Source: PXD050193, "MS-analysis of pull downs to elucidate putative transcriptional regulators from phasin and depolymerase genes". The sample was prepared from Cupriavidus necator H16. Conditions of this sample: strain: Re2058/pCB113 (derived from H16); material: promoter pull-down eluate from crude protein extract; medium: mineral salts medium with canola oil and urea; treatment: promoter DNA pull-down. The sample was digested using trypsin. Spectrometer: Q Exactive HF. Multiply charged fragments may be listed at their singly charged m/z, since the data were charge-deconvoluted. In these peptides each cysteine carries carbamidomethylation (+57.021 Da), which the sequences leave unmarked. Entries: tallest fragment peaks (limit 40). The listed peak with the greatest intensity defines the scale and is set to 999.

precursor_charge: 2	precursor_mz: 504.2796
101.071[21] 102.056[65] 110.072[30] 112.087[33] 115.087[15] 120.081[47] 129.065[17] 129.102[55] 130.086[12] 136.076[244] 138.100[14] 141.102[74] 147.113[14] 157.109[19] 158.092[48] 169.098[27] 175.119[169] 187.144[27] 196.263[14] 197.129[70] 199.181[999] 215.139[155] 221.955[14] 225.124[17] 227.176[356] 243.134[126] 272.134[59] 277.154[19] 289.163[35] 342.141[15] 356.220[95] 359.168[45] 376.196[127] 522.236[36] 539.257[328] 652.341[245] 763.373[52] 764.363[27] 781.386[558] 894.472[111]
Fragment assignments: 175.12: y1, 289.16: y2, 376.20: y3, 539.26: y4, 652.34: y5, 781.39: y6, 894.47: y7, 227.18: b2, 356.22: b3, 157.11: y1-H2O, 158.09: y1-NH3, 272.13: y2-NH3, 359.17: y3-NH3, 522.24: y4-NH3, 763.37: y6-H2O, 764.36: y6-NH3, 199.18: a2, 215.14: LE-CO internal, 225.12: LE-H2O internal, 243.13: LE internal, 277.15: IY internal, 102.06: imm. E, 112.09: imm. R-NH3, 136.08: imm. Y
Candidate sequences:
  LLEIYSNR - 0.99
Calculated monoisotopic mass: 1006.5447 Da; Precursor mass error: -0.1 ppm; Share of listed intensity explained: 89%; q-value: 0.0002; From protein: Pilus assembly protein FimV (fimV, Q0K8H2); Location: 668-675; Protein's organism: Cupriavidus necator; Order not fixed by the main ion series: none